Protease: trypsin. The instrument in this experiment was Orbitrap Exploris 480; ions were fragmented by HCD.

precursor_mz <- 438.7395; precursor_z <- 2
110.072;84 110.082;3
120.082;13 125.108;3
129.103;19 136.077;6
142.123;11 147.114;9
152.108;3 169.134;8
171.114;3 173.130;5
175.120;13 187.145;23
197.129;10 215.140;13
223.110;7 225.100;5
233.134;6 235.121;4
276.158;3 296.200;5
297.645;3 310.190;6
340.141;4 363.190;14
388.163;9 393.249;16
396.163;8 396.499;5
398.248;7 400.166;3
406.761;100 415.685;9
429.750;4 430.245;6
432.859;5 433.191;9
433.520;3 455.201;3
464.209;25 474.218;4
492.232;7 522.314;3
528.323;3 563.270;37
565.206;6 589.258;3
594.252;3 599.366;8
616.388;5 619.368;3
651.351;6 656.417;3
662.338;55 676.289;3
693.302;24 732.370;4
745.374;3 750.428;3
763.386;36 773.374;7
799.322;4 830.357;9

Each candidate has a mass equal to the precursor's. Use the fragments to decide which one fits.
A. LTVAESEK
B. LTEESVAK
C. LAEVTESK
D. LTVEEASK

A, LTVAESEK. Tally of matched b and y ions: 8 for A, 4 for B, 3 for C and 5 for D.

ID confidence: near certain, 99%
Fragment matches: {"662.338": "y6", "563.270": "y5", "763.386": "y7", "187.145": "a2", "129.103": "y1-H2O", "363.190": "y3", "215.140": "b2", "197.129": "b2-H2O", "147.114": "y1", "492.232": "y4", "296.200": "b3-H2O", "474.218": "y4-H2O", "276.158": "y2", "745.374": "y7-H2O"}